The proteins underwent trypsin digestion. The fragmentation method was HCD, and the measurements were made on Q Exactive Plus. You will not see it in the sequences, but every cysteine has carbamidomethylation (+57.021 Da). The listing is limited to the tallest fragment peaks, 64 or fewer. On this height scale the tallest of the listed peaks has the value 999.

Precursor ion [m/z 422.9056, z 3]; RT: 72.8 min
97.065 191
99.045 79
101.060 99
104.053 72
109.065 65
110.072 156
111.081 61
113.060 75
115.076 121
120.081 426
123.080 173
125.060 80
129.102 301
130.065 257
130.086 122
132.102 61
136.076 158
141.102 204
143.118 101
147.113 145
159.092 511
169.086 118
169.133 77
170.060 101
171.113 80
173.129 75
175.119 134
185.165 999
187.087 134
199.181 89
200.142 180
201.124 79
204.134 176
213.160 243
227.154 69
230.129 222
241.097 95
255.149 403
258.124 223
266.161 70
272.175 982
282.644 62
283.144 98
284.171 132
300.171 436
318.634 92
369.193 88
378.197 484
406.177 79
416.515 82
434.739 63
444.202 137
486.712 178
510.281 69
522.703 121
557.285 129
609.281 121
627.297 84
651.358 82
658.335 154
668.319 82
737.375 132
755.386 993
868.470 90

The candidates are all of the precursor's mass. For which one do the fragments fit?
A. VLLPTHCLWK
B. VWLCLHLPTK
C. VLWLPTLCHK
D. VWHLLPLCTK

It is C, VLWLPTLCHK. Matched b and y ions by option: 2 for A, 4 for B, 10 for C and 2 for D.

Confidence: 99%
Fragment assignments: 147.113 y1, 284.171 y2, 444.202 y3, 557.285 y4, 658.335 y5, 755.386 y6, 378.197 y6²⁺, 868.470 y7, 434.739 y7²⁺, 213.160 b2, 129.102 y1-H2O, 130.086 y1-NH3, 266.161 y2-H2O, 737.375 y6-H2O, 369.193 y6-H2O²⁺, 185.165 a2, 609.281 PTLCH internal, 110.072 Imm-H, 159.092 Imm-W